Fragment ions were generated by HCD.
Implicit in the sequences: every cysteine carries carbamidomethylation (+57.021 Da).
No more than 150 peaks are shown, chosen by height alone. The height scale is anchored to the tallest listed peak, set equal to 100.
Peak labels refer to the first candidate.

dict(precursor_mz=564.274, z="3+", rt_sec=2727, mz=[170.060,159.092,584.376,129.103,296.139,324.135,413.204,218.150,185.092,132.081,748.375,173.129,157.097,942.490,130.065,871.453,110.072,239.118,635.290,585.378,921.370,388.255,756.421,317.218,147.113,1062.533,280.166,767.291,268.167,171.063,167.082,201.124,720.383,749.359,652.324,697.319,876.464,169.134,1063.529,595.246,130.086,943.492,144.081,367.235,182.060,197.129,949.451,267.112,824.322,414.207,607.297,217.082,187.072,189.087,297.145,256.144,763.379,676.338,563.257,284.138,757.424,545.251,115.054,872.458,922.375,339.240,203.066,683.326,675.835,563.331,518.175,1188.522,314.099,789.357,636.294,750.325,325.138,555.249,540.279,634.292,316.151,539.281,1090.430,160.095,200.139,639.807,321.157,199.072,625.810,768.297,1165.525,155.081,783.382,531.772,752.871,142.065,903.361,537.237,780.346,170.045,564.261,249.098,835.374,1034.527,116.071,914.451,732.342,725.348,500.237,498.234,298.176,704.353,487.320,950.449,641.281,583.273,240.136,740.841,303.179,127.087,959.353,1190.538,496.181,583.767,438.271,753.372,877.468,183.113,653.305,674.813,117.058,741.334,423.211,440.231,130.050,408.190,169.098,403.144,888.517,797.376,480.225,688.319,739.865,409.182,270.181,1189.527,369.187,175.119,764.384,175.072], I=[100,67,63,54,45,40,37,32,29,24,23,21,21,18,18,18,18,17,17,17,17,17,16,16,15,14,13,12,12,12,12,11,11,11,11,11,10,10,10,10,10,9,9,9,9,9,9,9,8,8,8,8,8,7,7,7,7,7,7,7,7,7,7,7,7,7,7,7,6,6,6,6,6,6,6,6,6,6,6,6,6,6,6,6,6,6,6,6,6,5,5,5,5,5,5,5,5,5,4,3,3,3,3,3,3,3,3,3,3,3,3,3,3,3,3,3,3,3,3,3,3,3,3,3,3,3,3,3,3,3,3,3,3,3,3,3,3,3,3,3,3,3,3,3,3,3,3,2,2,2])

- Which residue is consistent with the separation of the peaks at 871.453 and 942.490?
  Gap of 71.037 observed, consistent with residue mass 71.037 for alanine (A).

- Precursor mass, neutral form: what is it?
  Applying (m/z − 1.00728) × 3 yields 1689.800 Da.

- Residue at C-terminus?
  Residue: lysine (K).

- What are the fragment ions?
  147.113 (y1) | 218.150 (y2) | 317.218 (y3) | 388.255 (y4) | 487.320 (y5) | 584.376 (y6) | 756.421 (y8) | 871.453 (y9) | 942.490 (y10) | 540.279 (y11++) | 675.835 (y14++) | 704.353 (y15++) | 752.871 (y16++) | 284.138 (b2) | 129.103 (y1-H2O) | 130.086 (y1-NH3) | 200.139 (y2-H2O) | 201.124 (y2-NH3) | 1062.533 (y11-NH3) | 531.772 (y11-NH3++) | 1090.430 (b11-NH3) | 256.144 (a2) | 268.167 (int(PVA)) | 270.181 (int(VAV)) | 367.235 (int(PVAV)) | 409.182 (int(PSSH)) | 438.271 (int(PVAVA)) | 563.257 (int(PGPSSH)) | 595.246 (int(PSSHAN(+0.98))) | 110.072 (imm(H)) | 159.092 (imm(W)) | 160.095 (imm(W) iso1) | 564.261 (int(PGPSSH) iso1) | 585.378 (y6 iso1) | 676.338 (y14++ iso1) | 753.372 (y16++ iso1) | 757.424 (y8 iso1) | 872.458 (y9 iso1) | 943.492 (y10 iso1) | 1063.529 (y11-NH3 iso1)

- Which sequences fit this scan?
  WPGPSSHAN(+0.98)GDPVAVAK (90%)

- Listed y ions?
  y1, y2, y3, y4, y5, y6, y8, y9, y10, y11, y14, y15 and y16.

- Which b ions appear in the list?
  b2.